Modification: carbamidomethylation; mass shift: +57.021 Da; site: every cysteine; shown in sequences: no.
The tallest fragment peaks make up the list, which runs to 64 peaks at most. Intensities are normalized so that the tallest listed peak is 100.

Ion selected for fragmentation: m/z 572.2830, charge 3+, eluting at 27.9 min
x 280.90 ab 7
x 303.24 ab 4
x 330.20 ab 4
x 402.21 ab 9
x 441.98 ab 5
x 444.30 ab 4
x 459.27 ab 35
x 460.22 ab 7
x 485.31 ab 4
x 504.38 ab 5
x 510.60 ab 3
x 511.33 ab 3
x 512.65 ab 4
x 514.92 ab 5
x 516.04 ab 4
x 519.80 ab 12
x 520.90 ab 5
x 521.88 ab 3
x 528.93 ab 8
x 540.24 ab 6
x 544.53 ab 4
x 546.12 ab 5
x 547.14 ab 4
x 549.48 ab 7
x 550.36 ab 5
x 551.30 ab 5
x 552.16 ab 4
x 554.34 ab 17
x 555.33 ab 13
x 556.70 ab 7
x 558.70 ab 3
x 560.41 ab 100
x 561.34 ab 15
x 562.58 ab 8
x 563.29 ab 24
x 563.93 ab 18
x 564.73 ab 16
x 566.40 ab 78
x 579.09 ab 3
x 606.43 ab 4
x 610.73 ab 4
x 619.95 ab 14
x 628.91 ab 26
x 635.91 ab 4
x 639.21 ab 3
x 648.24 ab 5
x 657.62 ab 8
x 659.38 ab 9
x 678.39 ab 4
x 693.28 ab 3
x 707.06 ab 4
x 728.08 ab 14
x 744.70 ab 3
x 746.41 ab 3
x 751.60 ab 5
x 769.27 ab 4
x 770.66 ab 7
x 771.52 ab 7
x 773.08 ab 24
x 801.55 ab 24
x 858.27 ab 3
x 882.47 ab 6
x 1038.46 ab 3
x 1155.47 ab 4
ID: LGGSSDHIDSSVTGVQR
How sure: secure, 99%
Mods: none
Formula: C69H115N23O28
Calculated monoisotopic mass: 1713.8282 Da
Precursor error: -0.6 ppm
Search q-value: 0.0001
Protein match: NEDD4-binding protein 1 (N4bp1, Q6A037)
Protein positions: 577-593
Taxon: Mus musculus
Residues whose order the peaks leave open: G3-D9, G14-V15, Q16-R17
Assigned peaks: 560.41: y5 | 566.40: parent-H2O+++ | 459.27: y4 | 628.91: b13++ | 773.08: y15++ | 801.55: y16++ | 561.34: y5 13C | 619.95: b13-H2O++ | 519.80: b11-H2O++ | 659.38: y6 | 402.21: y3 or b5 | 460.22: y4 13C | 882.47: b9 | 1155.47: b12 | 485.31: b10++ | 303.24: y2 | 330.20: y6++ | 1038.46: b11-H2O | 746.41: y7

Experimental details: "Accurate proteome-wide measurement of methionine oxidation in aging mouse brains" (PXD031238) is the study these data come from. The sample analysed here came from Mus musculus. Experimental condition: strain: C57BL/6; material: brain cortex. Proteins were cut into peptides with trypsin. Instrument = Orbitrap Fusion Lumos; fragmentation = CID. Low-resolution MS/MS; allow 0.5 m/z on fragment masses.